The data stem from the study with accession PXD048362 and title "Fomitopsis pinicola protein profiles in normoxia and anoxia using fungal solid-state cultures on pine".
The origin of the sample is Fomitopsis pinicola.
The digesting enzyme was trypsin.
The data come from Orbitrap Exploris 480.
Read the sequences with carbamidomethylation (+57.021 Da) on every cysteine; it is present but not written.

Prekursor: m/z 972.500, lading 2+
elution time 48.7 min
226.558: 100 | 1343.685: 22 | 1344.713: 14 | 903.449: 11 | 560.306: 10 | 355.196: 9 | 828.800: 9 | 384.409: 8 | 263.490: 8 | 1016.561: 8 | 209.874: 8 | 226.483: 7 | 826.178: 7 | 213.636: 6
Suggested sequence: GITTVEPTELGAQSPSASAK (60%); alternatively another sequence or form (40%)
Neutral mass: 1942.985 Da
Ion assignments:
  1343.685 y14
  903.449 y10
  560.306 y6
  355.196 b4-H2O